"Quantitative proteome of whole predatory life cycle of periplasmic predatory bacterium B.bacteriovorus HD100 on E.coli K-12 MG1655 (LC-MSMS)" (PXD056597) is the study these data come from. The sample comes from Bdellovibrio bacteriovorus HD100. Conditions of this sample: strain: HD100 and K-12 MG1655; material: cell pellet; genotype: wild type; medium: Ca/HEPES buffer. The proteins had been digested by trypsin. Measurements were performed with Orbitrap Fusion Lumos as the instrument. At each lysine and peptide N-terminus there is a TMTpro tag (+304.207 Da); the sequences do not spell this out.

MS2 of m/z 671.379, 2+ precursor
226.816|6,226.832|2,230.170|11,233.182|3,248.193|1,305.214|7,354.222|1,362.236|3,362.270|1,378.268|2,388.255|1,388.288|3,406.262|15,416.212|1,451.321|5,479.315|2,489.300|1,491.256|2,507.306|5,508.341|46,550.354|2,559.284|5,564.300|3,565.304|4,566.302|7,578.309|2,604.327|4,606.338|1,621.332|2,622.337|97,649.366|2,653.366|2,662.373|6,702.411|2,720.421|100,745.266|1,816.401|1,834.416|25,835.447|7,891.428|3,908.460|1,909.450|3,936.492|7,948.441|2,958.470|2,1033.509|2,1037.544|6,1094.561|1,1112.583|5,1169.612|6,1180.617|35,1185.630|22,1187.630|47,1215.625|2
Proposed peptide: TTDPDGK
Confidence in the match: 99%
Modifications: only the fixed ones | Calculated mass: 1340.7433 Da | Explained intensity: 62% | Bonds covered: 5 of 6 | Protein: Uncharacterized protein (Bd2754, Q6MJM0) | Position in protein: 35-41
Annotated peaks:
- 305.214: whole tag
- 378.268: a1
- 406.262: b1
- 451.321: y1
- 479.315: a2
- 489.300: b2-H2O
- 507.306: b2
- 508.341: y2
- 604.327: b3-H2O
- 606.338: y3-NH3
- 622.337: b3
- 662.373: precursor-H2O^2
- 702.411: y4-H2O
- 720.421: y4
- 816.401: b5-H2O
- 834.416: b5
- 835.447: y5
- 936.492: y6